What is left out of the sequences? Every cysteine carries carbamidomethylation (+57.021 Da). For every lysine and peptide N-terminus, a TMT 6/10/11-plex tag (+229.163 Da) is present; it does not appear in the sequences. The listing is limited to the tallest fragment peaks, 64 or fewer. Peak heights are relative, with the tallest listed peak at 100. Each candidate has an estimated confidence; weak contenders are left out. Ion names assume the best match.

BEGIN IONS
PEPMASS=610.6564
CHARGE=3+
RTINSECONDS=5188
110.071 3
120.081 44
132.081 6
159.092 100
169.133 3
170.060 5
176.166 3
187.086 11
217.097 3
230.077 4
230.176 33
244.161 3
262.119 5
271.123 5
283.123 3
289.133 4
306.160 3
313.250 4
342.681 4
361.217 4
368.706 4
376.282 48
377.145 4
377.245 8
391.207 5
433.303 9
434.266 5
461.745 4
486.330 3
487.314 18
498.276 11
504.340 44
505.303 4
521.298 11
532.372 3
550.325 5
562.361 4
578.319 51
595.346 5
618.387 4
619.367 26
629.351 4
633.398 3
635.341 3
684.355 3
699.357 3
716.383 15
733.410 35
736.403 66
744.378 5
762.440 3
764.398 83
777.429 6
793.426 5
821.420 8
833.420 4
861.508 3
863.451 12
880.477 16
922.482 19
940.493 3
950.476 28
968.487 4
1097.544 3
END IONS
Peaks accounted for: y1+ (376.282), y2+ (504.340), y3+ (619.367), y4+ (733.410), y5+ (880.477), b1+ (377.245), b2+ (434.266), b3+ (521.298), b4+ (578.319), b5+ (764.398), b6+ (950.476), b7+ (1097.544), y2-H2O+ (486.330), y2-NH3+ (487.314), y2-NH3++ (244.161), y4-NH3+ (716.383), y5-NH3+ (863.451), a4+ (550.325), a5+ (736.403), a6+ (922.482), internal ND (230.077), F immonium (120.081), W immonium (159.092)
Candidates: {"FGSGWWFNDQK": "99%"}
Mods: only the fixed ones | Formula: C82[13C]8H122N18[15N]2O21 | Error: +9.3 ppm | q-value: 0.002 | Taxon: Escherichia coli | Order not shown by the fragments: none

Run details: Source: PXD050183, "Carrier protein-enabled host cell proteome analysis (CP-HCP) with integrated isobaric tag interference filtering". The sample derives from Escherichia coli. Experimental condition: strain: DH5-alpha; material: cell lysate digest; medium: LB broth. Proteolysis: trypsin. Instrument: Orbitrap Fusion, HCD.